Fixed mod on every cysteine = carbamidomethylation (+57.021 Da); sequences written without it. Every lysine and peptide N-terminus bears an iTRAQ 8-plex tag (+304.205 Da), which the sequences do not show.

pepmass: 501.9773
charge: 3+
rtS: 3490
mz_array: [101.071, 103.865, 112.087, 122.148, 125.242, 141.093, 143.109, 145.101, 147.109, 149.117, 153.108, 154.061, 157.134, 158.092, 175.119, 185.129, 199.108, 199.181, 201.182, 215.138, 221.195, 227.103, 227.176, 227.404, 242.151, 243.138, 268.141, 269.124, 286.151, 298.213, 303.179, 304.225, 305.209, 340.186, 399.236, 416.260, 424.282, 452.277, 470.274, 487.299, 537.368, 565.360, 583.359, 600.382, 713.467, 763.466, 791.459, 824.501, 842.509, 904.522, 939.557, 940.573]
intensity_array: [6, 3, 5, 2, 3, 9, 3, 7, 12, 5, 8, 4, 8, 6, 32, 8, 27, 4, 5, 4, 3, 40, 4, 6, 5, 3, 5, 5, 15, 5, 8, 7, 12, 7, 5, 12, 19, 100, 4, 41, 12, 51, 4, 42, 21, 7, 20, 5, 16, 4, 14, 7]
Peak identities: 175.119 [y1] | 303.179 [y2] | 416.260 [y3] | 487.299 [y4] | 600.382 [y5] | 713.467 [y6] | 842.509 [y7] | 939.557 [y8] | 452.277 [b1] | 565.360 [b2] | 791.459 [b4] | 158.092 [y1-NH3] | 286.151 [y2-NH3] | 399.236 [y3-NH3] | 470.274 [y4-NH3] | 583.359 [y5-NH3] | 824.501 [y7-H2O] | 424.282 [a1] | 537.368 [a2] | 763.466 [a4] | 157.134 [internal LA-CO] | 185.129 [internal LA] | 199.108 [internal PE-CO] | 199.181 [internal IL-CO] | 227.103 [internal PE] | 227.176 [internal IL] | 242.151 [internal LQ] | 298.213 [internal ILA] | 340.186 [internal LPE] | 101.071 [Q immonium] | 112.087 [R-NH3 immonium]
Top candidate: FLPEILALQR (prob. 0.99)
Monoisotopic mass: 1502.9128 Da
Precursor mass error: -1.8 ppm
Backbone bonds with an ion: 9 of 9
Source protein: E3 ubiquitin-protein ligase RNF213 (RNF213, A0A452EYY6)
Protein's organism: Capra hircus
Neutral mass: 1502.910 Da
Order not fixed by the main ion series: none

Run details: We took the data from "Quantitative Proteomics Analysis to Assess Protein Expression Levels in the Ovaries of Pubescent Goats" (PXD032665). The sample is from Capra hircus. Recorded for this sample: strain: Anhui white goat; material: ovary; itraq mix: prepubertal and pubertal ovaries. Peptides were generated by digestion with trypsin. Acquisition instrument: Q Exactive HF.